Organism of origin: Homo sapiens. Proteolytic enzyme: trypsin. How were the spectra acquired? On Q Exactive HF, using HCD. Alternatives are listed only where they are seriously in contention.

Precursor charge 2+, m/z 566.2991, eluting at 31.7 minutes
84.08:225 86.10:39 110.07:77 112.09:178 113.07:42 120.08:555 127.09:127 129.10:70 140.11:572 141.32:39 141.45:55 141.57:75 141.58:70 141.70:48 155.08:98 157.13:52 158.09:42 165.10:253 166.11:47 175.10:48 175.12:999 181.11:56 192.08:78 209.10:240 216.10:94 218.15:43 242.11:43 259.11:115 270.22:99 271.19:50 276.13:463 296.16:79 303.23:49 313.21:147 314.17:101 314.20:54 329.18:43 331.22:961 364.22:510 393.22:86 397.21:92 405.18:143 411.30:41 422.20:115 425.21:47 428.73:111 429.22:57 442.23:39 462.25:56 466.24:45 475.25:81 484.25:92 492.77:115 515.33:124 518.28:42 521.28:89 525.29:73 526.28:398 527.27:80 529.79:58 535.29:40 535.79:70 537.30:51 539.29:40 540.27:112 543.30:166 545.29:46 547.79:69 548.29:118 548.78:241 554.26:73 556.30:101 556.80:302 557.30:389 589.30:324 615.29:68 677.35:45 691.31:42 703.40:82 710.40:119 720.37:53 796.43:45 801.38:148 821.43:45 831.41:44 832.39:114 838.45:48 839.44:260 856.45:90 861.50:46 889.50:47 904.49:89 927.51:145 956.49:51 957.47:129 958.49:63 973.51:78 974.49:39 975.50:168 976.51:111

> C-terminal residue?
Residue: arginine (R).

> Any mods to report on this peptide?
Yes: propionylation on K4.

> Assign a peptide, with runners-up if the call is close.
FQEK[+56.0262]PDRR
Estimated confidence: 0.90

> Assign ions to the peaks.
R-NH3 immonium at 112.09, F immonium at 120.08, y1-NH3 at 158.09, y1 at 175.12, b2-NH3 at 259.11, b2 at 276.13, int. EK[+56.0262]-H2O at 296.16, y2-H2O at 313.21, int. EK[+56.0262] at 314.17, y2 at 331.22, y5^2 at 364.22, int. K[+56.0262]PD at 397.21, b3 at 405.18, y6^2 at 428.73, y3-NH3 at 429.22, int. QEK[+56.0262] at 442.23, y7-NH3^2 at 484.25, y7^2 at 492.77, y4-H2O at 525.29, y4-NH3 at 526.28, int. QEK[+56.0262]P at 539.29, y4 at 543.30, precursor-H2O^2 at 557.30, b4 at 589.30, y5-NH3 at 710.40, b6 at 801.38, y6-H2O at 838.45, y6-NH3 at 839.44, y6 at 856.45, b7 at 957.47

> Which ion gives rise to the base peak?
The identity of the m/z 175.12 peak is y1: the last residue (R), charge 1+.

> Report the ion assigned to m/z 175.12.
That's y1 at m/z 175.12, in other words the last residue (R), charge 1+.

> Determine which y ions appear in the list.
y1, y2, y4, y5, y6 and y7.

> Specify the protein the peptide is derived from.
Secernin-1 (SCRN1, Q12765), residues 337 to 344.